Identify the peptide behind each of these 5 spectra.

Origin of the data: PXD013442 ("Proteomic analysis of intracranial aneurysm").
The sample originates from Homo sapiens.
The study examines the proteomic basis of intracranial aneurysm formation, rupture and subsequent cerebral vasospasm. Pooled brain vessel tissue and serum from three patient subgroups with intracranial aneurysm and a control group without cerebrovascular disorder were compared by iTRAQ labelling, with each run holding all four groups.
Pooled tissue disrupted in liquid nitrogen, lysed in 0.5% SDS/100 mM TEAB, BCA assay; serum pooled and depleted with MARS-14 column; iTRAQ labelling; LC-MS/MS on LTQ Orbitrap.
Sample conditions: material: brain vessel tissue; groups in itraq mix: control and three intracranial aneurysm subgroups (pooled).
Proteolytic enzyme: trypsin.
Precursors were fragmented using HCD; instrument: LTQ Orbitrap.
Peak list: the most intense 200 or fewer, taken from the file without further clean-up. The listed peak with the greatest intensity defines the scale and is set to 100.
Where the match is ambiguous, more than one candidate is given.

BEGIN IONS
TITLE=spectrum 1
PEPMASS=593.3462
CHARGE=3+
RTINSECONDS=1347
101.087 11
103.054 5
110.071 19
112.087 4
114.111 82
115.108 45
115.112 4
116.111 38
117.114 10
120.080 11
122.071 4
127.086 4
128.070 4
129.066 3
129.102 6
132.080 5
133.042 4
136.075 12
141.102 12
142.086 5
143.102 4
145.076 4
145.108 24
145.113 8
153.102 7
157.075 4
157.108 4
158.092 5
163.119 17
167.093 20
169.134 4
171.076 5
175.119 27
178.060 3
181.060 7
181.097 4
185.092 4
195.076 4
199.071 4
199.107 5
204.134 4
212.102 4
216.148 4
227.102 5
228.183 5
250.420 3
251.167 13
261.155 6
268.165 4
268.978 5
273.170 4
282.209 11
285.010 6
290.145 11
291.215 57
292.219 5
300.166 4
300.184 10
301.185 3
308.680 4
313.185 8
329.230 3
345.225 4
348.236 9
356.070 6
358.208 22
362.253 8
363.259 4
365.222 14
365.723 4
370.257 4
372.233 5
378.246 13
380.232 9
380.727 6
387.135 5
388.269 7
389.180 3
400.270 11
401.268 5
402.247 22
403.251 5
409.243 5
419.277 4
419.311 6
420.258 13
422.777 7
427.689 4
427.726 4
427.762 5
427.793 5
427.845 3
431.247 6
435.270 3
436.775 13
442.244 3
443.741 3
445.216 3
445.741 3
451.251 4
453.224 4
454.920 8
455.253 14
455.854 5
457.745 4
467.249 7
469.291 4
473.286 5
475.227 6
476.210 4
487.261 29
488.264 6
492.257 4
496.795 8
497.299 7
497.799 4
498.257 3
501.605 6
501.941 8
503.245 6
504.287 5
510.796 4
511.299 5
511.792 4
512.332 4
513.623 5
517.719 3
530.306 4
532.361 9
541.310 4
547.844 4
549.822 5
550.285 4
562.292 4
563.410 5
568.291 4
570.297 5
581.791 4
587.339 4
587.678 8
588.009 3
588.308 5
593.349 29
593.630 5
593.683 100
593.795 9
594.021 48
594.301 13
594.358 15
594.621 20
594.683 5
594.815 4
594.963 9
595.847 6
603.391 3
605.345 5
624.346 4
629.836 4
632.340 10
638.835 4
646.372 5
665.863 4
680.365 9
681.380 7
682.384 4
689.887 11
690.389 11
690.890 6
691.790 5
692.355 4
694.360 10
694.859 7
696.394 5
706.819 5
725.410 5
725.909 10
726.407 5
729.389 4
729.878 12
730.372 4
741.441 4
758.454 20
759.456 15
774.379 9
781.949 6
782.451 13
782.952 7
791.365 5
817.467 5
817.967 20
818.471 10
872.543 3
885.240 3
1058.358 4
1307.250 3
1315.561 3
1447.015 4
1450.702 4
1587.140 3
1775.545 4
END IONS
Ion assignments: 114.111 (reporter); 291.215 (y1); 115.108 (reporter); 116.111 (reporter); 593.349 (parent+++); 402.247 (y2-NH3); 758.454 (y5); 759.456 (y5 13C); 400.270 (b3); 689.887 (y9++); 690.389 (y9++ 13C); 117.114 (reporter); 532.361 (y3); 587.678 (parent-NH3+++); 681.380 (y9-NH3++); 781.949 (y11++); 595.847 (y7++); 690.890 (y9++ 13C2); 725.410 (y10++); 292.219 (y1 13C); 646.372 (y8++); 401.268 (y2-H2O); 403.251 (y2-NH3 13C); 511.299 (b7++ 13C); 510.796 (b7++); 469.291 (b4-H2O); 587.339 (parent-H2O+++); 419.277 (y2); 216.148 (b1); 115.112 (reporter); 133.042 (imm C(cam)); 588.009 (parent-NH3+++ 13C); 329.230 (b2)
Assignment: (+144.10)-ALASTC(+57.02)K(+144.10)PELQK(+144.10) (confidence 99%)
Mods: an iTRAQ 4-plex tag on the N-terminus, carbamidomethylation on C6, an iTRAQ 4-plex tag on K7 and an iTRAQ 4-plex tag on K12 | Theoretical neutral mass: 1777.0133 Da | Mass error: +1.9 ppm | Explained intensity: 27%

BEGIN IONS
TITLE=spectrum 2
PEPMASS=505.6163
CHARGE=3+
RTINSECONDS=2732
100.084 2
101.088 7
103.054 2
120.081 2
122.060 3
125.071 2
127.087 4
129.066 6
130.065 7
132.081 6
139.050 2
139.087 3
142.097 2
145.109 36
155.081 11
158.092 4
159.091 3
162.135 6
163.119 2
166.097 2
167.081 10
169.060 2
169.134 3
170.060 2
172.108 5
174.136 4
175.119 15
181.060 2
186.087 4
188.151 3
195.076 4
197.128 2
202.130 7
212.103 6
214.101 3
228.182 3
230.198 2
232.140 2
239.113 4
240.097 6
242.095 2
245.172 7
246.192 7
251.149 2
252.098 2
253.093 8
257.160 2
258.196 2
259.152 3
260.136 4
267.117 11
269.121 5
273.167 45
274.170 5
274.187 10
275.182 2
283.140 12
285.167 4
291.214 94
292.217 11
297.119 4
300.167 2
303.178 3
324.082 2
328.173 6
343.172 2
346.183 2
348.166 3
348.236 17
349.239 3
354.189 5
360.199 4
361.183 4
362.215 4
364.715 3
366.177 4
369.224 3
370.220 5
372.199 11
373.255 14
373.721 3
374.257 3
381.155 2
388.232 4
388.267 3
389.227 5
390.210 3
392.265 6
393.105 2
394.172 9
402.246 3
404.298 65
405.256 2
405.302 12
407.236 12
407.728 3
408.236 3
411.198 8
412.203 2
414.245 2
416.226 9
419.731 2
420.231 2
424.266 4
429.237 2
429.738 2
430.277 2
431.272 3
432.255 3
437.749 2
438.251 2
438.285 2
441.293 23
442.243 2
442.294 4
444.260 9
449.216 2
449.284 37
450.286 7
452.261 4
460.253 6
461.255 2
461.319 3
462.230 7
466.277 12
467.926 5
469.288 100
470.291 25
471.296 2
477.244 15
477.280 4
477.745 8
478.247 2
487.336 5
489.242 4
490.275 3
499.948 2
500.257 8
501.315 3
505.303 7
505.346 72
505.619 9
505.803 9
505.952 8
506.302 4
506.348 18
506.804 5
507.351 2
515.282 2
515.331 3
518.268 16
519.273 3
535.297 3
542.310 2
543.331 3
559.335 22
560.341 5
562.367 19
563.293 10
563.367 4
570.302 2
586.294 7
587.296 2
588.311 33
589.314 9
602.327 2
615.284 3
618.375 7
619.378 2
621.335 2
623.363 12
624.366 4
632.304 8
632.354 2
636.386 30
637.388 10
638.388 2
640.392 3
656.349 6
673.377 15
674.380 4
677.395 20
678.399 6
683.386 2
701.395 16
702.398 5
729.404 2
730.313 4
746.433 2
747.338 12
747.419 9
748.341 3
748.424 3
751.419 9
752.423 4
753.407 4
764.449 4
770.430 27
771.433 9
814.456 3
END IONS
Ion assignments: 291.214 (y1); 449.284 (y3); 145.109 (tag ion); 588.311 (b4); 677.395 (y5); 562.367 (y4); 348.236 (y2); 701.395 (b5); 477.244 (b7++); 292.217 (y1 13C); 274.187 (y1-NH3); 505.619 (parent+++); 589.314 (b4 13C); 477.745 (b7++ 13C); 505.952 (parent+++ 13C); 450.286 (y3 13C); 678.399 (y5 13C); 460.253 (b3); 702.398 (b5 13C); 366.177 (internal-IHD); 563.367 (y4 13C); 361.183 (b2); 260.136 (b1); 349.239 (y2 13C); 814.456 (y6); 407.728 (y6++); 431.272 (y3-H2O); 432.255 (a3); 419.731 (b6++); 232.140 (a1); 683.386 (b5-H2O); 420.231 (b6++ 13C); 499.948 (parent-NH3+++); 442.243 (b3-H2O); 461.255 (b3 13C); 570.302 (b4-H2O); 478.247 (b7++ 13C2); 343.172 (b2-H2O)
Assignment: (+144.10)-DTVQIHDITGK(+144.10) (confidence 99%)
Mods: an iTRAQ 4-plex tag on the N-terminus and an iTRAQ 4-plex tag on K11 | Theoretical neutral mass: 1513.8344 Da | Mass error: -4.8 ppm | Explained intensity: 27%

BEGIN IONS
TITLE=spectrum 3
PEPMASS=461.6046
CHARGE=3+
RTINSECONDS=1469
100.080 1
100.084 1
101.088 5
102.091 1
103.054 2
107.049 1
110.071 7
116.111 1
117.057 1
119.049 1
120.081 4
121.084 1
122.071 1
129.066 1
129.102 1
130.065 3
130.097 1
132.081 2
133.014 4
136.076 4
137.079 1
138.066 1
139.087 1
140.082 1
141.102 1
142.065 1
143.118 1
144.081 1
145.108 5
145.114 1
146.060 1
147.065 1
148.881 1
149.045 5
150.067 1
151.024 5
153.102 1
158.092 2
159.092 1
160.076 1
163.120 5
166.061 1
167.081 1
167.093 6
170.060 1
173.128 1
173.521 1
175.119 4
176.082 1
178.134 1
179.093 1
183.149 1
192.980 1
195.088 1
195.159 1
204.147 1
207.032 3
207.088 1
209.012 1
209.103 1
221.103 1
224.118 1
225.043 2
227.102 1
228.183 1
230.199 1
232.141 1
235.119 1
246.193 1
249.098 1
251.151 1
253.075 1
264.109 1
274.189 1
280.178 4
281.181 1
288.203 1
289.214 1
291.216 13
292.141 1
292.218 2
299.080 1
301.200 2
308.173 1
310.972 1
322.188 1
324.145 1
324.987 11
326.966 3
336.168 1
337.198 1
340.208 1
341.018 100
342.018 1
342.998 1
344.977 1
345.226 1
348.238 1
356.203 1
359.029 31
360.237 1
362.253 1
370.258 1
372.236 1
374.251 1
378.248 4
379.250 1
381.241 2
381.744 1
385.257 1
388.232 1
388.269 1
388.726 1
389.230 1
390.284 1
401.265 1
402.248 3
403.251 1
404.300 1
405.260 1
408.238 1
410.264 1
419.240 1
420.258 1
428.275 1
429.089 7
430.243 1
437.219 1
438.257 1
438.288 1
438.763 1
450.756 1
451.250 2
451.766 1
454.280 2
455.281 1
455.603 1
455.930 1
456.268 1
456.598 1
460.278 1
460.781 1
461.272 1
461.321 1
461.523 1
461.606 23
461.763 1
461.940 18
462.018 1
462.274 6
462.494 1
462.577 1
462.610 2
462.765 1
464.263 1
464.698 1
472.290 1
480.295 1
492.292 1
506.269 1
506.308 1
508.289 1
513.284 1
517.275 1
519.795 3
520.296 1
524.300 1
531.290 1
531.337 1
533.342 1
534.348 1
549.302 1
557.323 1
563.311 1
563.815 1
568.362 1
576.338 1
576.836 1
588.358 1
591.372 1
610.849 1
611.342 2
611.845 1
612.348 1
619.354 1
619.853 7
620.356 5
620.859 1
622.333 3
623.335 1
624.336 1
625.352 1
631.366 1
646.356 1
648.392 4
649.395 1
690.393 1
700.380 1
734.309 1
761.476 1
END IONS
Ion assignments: 461.606 (parent+++); 461.940 (parent+++ 13C); 462.274 (parent+++ 13C2); 145.108 (tag ion); 136.076 (imm Y); 648.392 (y5); 175.119 (y1); 519.795 (y8++); 622.333 (b4); 462.610 (parent+++ 13C3); 158.092 (y1-NH3); 381.241 (y6++); 576.338 (y9++); 649.395 (y5 13C); 455.603 (parent-H2O+++); 456.268 (parent-NH3+++ 13C); 591.372 (y4); 508.289 (b3); 455.930 (parent-NH3+++); 576.836 (y9++ 13C); 520.296 (y8++ 13C); 623.335 (b4 13C); 631.366 (y5-NH3); 232.141 (b1); 345.226 (b2); 480.295 (a3); 761.476 (y6); 381.744 (y6++ 13C); 372.236 (y6-H2O++); 204.147 (a1); 116.111 (reporter); 534.348 (y3); 137.079 (imm Y 13C); 624.336 (b4 13C2)
Assignment: (+144.10)-SLYNLGGSK(+144.10)R (confidence 90%)
Mods: an iTRAQ 4-plex tag on the N-terminus and an iTRAQ 4-plex tag on K9 | Theoretical neutral mass: 1381.7921 Da | Mass error: -0.1 ppm | Explained intensity: 22%

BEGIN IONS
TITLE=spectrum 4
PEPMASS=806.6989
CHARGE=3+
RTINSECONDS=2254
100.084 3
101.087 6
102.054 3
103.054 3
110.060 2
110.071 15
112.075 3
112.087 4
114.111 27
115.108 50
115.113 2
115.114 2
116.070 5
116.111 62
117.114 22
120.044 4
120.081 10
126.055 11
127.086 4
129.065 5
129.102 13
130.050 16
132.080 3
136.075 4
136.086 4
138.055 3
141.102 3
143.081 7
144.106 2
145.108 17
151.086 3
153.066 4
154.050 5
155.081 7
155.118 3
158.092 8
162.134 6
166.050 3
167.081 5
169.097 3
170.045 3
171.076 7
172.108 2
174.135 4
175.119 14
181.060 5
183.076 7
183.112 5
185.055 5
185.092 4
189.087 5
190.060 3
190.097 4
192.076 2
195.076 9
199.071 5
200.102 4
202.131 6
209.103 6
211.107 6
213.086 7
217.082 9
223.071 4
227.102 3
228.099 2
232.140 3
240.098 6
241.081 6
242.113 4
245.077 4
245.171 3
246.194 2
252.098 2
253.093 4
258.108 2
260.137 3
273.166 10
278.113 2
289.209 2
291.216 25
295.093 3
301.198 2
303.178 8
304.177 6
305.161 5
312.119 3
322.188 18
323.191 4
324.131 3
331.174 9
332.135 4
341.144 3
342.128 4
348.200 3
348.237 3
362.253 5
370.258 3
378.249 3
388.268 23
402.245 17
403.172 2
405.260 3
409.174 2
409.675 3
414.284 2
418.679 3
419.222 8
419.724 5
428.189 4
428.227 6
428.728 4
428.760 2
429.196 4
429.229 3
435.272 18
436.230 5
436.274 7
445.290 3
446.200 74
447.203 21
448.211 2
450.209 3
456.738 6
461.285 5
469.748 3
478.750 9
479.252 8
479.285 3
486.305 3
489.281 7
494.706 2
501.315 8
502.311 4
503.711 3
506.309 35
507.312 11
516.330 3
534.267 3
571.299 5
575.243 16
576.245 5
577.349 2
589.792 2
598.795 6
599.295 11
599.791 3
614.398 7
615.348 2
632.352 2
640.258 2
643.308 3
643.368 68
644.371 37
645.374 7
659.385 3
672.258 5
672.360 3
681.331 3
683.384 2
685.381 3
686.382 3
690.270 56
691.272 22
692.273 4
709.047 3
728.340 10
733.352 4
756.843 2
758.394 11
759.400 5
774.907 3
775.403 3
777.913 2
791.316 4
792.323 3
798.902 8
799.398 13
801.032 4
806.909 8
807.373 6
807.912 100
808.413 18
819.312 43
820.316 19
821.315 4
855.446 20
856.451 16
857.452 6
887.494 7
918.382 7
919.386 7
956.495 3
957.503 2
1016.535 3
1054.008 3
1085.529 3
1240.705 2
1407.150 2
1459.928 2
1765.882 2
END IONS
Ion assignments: 446.200 (b3); 643.368 (y5); 116.111 (reporter); 690.270 (b5); 115.108 (reporter); 819.312 (b6); 644.371 (y5 13C); 506.309 (y4); 114.111 (reporter); 117.114 (reporter); 691.272 (b5 13C); 447.203 (b3 13C); 855.446 (y7); 820.316 (b6 13C); 435.272 (y3); 322.188 (y2); 145.108 (tag ion); 856.451 (y7 13C); 575.243 (b4); 110.071 (imm H); 175.119 (y1); 507.312 (y4 13C); 758.394 (y6); 120.081 (imm F); 331.174 (b2); 217.082 (internal-SE); 478.750 (y8++); 303.178 (a2); 158.092 (y1-NH3); 419.222 (y7-H2O++); 479.252 (y8++ 13C); 918.382 (b7); 213.086 (internal-PD); 436.274 (y3 13C); 919.386 (b7 13C); 645.374 (y5 13C2); 489.281 (y4-NH3); 857.452 (y7 13C2); 240.098 (internal-QE-H2O); 304.177 (y2-H2O); 209.103 (internal-HA); 202.131 (b1); 428.227 (y7++); 189.087 (internal-SE-CO); 419.724 (y7-H2O++ 13C); 672.258 (b5-H2O); 199.071 (internal-SE-H2O); 576.245 (b4 13C); 759.400 (y6 13C); 305.161 (y2-NH3); 323.191 (y2 13C); 200.102 (internal-AQ); 791.316 (a6); 253.093 (internal-DH); 245.077 (internal-ED); 112.087 (imm R-NH3); 821.315 (b6 13C2); 692.273 (b5 13C2); 185.092 (internal-PD-CO); 174.135 (a1); 428.728 (y7++ 13C); 428.189 (b3-H2O); 1085.529 (y9); 324.131 (internal-DHA); 102.054 (imm E); 681.331 (internal-PDHAIF); 534.267 (y9-H2O++); 429.229 (y7++ 13C2); 469.748 (y8-H2O++); 956.495 (y8); 792.323 (a6 13C); 172.108 (internal-AQ-CO); 115.114 (reporter); 957.503 (y8 13C); 115.113 (reporter); 258.108 (internal-QE)
Assignment: (+144.10)-GEDEDEVSEAQETPDHAIFR (confidence 99%)
Mods: an iTRAQ 4-plex tag on the N-terminus | Theoretical neutral mass: 2417.0741 Da | Mass error: +0.3 ppm | Explained intensity: 58%

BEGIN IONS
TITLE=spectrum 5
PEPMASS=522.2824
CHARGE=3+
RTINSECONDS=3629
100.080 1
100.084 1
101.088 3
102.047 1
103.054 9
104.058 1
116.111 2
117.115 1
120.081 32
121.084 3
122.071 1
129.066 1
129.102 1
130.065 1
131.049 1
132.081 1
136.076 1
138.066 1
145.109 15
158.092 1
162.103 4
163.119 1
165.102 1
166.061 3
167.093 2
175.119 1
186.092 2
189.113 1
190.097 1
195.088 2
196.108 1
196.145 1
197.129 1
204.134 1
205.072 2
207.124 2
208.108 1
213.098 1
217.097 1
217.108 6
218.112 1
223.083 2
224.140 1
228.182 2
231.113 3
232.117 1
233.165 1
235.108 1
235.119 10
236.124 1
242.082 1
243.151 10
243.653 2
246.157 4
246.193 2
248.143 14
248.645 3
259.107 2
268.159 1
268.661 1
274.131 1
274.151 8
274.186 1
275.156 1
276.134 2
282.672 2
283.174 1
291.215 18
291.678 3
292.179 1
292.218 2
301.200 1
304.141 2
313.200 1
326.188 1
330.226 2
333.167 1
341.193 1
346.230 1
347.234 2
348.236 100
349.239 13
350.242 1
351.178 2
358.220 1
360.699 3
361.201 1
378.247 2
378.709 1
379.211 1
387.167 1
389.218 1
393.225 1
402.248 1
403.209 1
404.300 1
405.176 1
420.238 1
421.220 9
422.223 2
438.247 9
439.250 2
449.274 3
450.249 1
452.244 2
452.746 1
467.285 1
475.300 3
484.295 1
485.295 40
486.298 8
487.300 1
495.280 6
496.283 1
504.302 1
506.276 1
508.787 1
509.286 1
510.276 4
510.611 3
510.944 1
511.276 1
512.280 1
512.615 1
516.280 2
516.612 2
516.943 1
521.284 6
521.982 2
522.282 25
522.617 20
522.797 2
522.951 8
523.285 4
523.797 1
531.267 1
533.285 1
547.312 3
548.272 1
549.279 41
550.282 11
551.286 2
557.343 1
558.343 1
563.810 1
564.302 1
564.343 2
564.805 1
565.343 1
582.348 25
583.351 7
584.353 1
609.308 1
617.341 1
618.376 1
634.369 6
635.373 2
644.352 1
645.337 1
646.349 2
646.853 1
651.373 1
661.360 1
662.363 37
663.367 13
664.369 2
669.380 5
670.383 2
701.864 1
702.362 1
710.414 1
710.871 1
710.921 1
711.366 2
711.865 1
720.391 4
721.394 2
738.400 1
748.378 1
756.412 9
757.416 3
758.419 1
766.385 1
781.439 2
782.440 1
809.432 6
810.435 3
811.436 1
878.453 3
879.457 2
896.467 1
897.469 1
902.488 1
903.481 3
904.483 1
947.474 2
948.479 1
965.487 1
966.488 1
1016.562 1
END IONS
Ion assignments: 348.236 (y2); 549.279 (b3); 485.295 (y3); 662.363 (b4); 120.081 (imm F); 522.282 (parent+++); 582.348 (y4); 522.617 (parent+++ 13C); 291.215 (y1); 145.109 (tag ion); 663.367 (b4 13C); 349.239 (y2 13C); 550.282 (b3 13C); 235.119 (internal-PH); 243.151 (y3++); 756.412 (y6); 421.220 (b2); 486.298 (y3 13C); 522.951 (parent+++ 13C2); 274.151 (b1); 583.351 (y4 13C); 634.369 (a4); 809.432 (b5); 669.380 (y5); 246.157 (a1); 523.285 (parent+++ 13C3); 757.416 (y6 13C); 810.435 (b5 13C); 878.453 (b6-H2O); 121.084 (imm F 13C); 291.678 (y4++); 903.481 (y7); 664.369 (b4 13C2); 635.373 (a4 13C); 243.653 (y3++ 13C); 276.134 (internal-FQ); 516.612 (parent-NH3+++); 330.226 (y2-H2O); 292.218 (y1 13C); 781.439 (a5); 422.223 (b2 13C); 646.349 (y10++); 207.124 (internal-PH-CO); 879.457 (b6-H2O 13C); 167.093 (internal-HG-CO); 195.088 (internal-HG); 516.280 (parent-H2O+++); 116.111 (reporter); 551.286 (b3 13C2); 670.383 (y5 13C); 452.244 (y7++); 644.352 (b4-H2O); 326.188 (y5-H2O++); 467.285 (y3-H2O); 350.242 (y2 13C2); 508.787 (y8++); 965.487 (b7-H2O); 645.337 (b4-NH3); 487.300 (y3 13C2); 389.218 (internal-FQL); 904.483 (y7 13C); 292.179 (y4++ 13C); 236.124 (internal-PH 13C); 117.115 (reporter); 896.467 (b6); 646.853 (y10++ 13C); 738.400 (y6-H2O); 217.097 (internal-FS-H2O); 235.108 (internal-FS); 452.746 (y7++ 13C); 531.267 (b3-H2O); 516.943 (parent-NH3+++ 13C); 966.488 (b7-H2O 13C); 584.353 (y4 13C2); 609.308 (b9++); 782.440 (a5 13C); 811.436 (b5 13C2); 275.156 (b1 13C); 758.419 (y6 13C2); 564.805 (y9-NH3++ 13C); 564.302 (y9-NH3++); 1016.562 (y8); 563.810 (y9-H2O++); 509.286 (y8++ 13C); 403.209 (b2-H2O); 897.469 (b6 13C); 651.373 (y5-H2O); 378.709 (y6++); 274.186 (y1-NH3); 393.225 (a2)
Assignment: (+144.10)-EFQLFSSPHGK(+144.10) (confidence 99%)
Mods: an iTRAQ 4-plex tag on the N-terminus and an iTRAQ 4-plex tag on K11 | Theoretical neutral mass: 1563.8289 Da | Mass error: -2.3 ppm | Explained intensity: 75%